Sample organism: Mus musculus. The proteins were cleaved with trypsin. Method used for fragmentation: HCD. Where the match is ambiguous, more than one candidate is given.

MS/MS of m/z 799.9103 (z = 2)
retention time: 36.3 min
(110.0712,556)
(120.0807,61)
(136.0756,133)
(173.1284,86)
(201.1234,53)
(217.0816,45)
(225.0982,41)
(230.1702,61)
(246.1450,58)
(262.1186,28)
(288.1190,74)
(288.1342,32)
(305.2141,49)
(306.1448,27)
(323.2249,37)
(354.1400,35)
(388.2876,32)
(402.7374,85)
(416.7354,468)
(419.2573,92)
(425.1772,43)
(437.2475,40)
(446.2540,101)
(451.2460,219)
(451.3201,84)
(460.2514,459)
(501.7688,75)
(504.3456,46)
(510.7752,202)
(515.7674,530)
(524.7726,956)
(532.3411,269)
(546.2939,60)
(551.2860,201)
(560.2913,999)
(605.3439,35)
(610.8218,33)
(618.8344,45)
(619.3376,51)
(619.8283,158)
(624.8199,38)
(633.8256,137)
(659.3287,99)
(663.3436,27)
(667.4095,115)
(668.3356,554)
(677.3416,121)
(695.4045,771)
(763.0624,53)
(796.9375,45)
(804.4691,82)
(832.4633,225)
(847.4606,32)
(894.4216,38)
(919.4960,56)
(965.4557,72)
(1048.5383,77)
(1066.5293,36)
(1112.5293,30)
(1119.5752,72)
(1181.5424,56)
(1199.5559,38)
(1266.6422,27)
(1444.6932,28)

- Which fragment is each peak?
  [(246.1450, "y2 +IN"), (551.2860, "y5 +AFS"), (419.2573, "b1 +[TMTpro]-N"), (532.3411, "b2 +L"), (695.4045, "b3 +Y"), (832.4633, "b4 +H"), (919.4960, "b5 +S"), (460.2514, "b5^2+"), (1048.5383, "b6 +E"), (524.7726, "b6^2+"), (1119.5752, "b7 +A"), (560.2913, "b7^2+"), (1266.6422, "b8 +F"), (633.8256, "b8^2+"), (677.3416, "b9^2+ +S"), (451.2460, "b5-H2O^2+"), (515.7674, "b6-H2O^2+"), (624.8199, "b8-H2O^2+"), (668.3356, "b9-H2O^2+"), (504.3456, "a2"), (667.4095, "a3"), (804.4691, "a4"), (173.1284, "SI-CO internal"), (201.1234, "SI internal"), (217.0816, "SE internal"), (225.0982, "HS internal"), (288.1190, "SEA internal"), (288.1342, "AFS-H2O internal"), (306.1448, "AFS internal"), (354.1400, "HSE internal"), (425.1772, "HSEA internal"), (110.0712, "H immonium"), (120.0807, "F immonium"), (136.0756, "Y immonium"), (305.2141, "cleaved tag")]

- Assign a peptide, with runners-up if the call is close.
  1. [TMTpro]-NLYHSEAFSIN, secure, 99%

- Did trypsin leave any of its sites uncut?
  None.

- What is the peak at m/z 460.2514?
  Assignment for m/z 460.2514: b5^2+, i.e. the first 5 residues (NLYHS), charge 2+.

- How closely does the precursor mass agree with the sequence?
  The error is 0.0 ppm, given a calculated m/z of 799.9103.

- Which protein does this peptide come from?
  Alpha-1-antiproteinase (SERPINA1, P34955, Bos taurus), residues 158 to 168.